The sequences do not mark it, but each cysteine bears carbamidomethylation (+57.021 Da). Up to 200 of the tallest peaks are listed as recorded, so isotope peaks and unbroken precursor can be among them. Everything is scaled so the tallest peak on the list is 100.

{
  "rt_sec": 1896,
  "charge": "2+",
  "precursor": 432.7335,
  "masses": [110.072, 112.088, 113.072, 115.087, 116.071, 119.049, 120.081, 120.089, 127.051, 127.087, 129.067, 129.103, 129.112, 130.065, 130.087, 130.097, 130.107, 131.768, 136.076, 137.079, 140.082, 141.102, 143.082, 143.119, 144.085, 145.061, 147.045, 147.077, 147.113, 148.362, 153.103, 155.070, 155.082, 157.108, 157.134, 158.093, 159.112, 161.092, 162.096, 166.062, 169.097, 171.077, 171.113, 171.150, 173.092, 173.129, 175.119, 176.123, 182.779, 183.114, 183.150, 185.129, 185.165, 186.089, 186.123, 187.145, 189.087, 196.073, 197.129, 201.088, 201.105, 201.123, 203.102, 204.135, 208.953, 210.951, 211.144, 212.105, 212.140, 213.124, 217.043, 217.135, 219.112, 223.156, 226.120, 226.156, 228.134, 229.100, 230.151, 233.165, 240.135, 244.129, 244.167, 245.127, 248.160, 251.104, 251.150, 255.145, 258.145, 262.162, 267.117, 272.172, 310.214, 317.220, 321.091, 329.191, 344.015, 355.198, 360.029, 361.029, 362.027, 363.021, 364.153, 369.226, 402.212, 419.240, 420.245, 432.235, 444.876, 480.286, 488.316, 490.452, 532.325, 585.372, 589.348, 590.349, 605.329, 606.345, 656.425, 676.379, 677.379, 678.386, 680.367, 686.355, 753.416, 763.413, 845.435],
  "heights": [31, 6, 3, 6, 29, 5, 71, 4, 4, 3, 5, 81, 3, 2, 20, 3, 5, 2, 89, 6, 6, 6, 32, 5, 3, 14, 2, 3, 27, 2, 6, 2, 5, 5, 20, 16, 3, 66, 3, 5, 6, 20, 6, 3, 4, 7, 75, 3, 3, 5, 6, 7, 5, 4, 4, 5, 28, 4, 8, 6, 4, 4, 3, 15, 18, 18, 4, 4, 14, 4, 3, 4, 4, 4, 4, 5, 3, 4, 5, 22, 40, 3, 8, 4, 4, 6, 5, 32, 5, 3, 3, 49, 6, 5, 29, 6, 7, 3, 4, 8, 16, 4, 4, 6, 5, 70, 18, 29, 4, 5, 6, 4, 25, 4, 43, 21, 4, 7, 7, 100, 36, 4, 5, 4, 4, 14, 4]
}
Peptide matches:
* TSSGLFPR | confident, 99%
Calculated mass: 863.4501 Da | Precursor error: +2.7 ppm | Intensity explained: 48% | Backbone bonds with an ion: 7 of 7 | Source protein: Homologous recombination OB-fold protein (HROB, Q8N3J3) | Location: 330-337 | Organism: Homo sapiens | Precursor neutral mass: 863.452 Da
Annotation: Imm-R-NH3 = 112.088, Imm-F = 120.081, int. SG-H2O = 127.051, int. GL-CO = 143.119, int. SG = 145.061, y1-H2O = 157.108, y1-NH3 = 158.093, a2 = 161.092, a2 M+1 = 162.096, b2-H2O = 171.077, int. GL = 171.113, y1 = 175.119, y1 M+1 = 176.123, b2 = 189.087, int. FP-CO = 217.135, int. SGL-H2O = 240.135, int. FP = 245.127, y2-NH3 = 255.145, int. SGL = 258.145, y2 = 272.172, y3-NH3 = 402.212, y3 = 419.240, y3 M+1 = 420.245, y4 = 532.325, y5 = 589.348, y5 M+1 = 590.349, y6 = 676.379, y6 M+1 = 677.379, y6 M+2 = 678.386, y7 = 763.413

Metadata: Origin (species): Homo sapiens. Peptides were produced with trypsin as the protease. Frag. method: HCD.